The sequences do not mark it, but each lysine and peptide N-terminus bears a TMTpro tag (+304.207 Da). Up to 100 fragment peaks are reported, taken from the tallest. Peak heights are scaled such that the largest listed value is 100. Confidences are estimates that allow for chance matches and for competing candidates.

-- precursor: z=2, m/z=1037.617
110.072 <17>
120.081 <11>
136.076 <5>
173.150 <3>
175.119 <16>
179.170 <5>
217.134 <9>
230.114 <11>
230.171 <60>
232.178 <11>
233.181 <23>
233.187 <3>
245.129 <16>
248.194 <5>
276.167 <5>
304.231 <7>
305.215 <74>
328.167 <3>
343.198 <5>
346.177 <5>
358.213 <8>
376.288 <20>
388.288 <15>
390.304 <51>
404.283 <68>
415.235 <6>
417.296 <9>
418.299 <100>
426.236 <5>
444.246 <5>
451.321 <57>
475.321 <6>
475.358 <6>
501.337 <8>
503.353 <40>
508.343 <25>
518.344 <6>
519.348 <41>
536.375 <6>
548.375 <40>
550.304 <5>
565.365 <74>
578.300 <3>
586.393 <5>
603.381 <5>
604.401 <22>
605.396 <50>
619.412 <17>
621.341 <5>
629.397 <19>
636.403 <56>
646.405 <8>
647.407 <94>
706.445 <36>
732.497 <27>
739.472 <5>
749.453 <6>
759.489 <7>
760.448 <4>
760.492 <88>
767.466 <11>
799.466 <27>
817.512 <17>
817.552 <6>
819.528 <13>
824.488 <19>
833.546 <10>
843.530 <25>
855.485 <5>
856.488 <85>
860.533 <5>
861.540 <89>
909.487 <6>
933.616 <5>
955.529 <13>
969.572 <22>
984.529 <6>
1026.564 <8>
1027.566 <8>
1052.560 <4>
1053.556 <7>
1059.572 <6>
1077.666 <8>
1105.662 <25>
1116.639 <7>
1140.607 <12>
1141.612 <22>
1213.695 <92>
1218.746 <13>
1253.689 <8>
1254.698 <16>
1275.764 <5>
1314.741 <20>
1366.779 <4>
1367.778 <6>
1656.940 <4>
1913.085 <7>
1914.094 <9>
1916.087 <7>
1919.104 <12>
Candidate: ITQLTPFIGYAGGK
How sure: very high
Mods: only the fixed ones; Formula: C85[13C]14H158N18[15N]4O25; Explained intensity: 62%; Bonds covered: 13 of 13; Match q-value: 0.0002; Organism: Mus musculus; Measured neutral mass: 2073.219 Da; Order not shown by the fragments: none
Peak identities:
451.321  y1
508.343  y2
565.365  y3
636.403  y4
799.466  y5
856.488  y6
969.572  y7
1116.639  y8
1213.695  y9
1314.741  y10
1656.940  y13
418.299  b1
519.348  b2
647.407  b3
760.492  b4
861.540  b5
1105.662  b7
1218.746  b8
1275.764  b9
501.337  b2-H2O
629.397  b3-H2O
843.530  b5-H2O
390.304  a1
619.412  a3
732.497  a4
833.546  a5
1077.666  a7
217.134  internal-PF-CO
230.114  internal-TQ
245.129  internal-PF
328.167  internal-TPF-H2O
343.198  internal-TQL
346.177  internal-TPF
358.213  internal-PFI
415.235  internal-PFIG
444.246  internal-TQLT
578.300  internal-PFIGY
120.081  immonium F
136.076  immonium Y
305.215  whole tag

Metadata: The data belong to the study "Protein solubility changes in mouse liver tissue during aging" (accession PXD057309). The sample material stems from Mus musculus. Sample details: run type: fraction series; material: liver; fraction: 22. The proteins underwent trypsin digestion. Measured on Orbitrap Exploris 480 (HCD).